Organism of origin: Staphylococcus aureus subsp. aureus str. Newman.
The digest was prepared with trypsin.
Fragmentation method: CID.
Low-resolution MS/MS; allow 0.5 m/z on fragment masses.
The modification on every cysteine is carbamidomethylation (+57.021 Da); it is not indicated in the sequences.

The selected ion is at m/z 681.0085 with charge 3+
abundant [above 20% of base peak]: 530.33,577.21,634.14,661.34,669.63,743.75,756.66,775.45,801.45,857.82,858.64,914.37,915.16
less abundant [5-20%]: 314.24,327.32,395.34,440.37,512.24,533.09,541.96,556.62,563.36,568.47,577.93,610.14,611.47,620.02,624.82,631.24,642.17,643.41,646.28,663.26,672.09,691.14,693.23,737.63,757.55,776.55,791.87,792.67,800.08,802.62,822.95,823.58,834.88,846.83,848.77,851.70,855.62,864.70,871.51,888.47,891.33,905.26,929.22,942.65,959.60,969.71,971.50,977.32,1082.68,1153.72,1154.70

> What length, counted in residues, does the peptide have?
A total of 17 residues.

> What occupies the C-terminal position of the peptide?
That is arginine (R).

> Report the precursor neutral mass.
2040.004 Da, which is the difference m/z − 1.00728 multiplied by 3.

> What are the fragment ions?
  314.24 y2
  440.37 b4-NH3
  512.24 y4-H2O
  530.33 y4
  533.09 b9-H2O 2+
  541.96 b9 2+
  568.47 b10-H2O 2+
  577.21 b10 2+
  634.14 b11 2+
  661.34 y5
  691.14 b12 2+
  756.66 b13 2+
  775.45 y6
  776.55 y6 13C
  800.08 b14 2+
  855.62 b15-H2O 2+
  864.70 b15 2+
  871.51 y7-NH3
  888.47 y7
  929.22 b16 2+
  959.60 y8
  969.71 b8
  1082.68 b9
  1153.72 b10
  1154.70 b10 13C

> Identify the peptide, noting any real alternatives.
NQITHIDFLAINMSEER(+10.01)
Certainty: 99%
Also possible: none found

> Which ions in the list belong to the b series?
b8, b9, b10, b11, b12, b13, b14, b15 and b16.

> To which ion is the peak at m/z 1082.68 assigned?
Peak m/z 1082.68 -> b9: the first 9 residues (NQITHIDFL), charge 1+.

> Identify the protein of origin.
Large ribosomal subunit protein bL25 (rplY, Q99WA2), residues 84 to 100.

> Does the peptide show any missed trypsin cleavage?
It has none.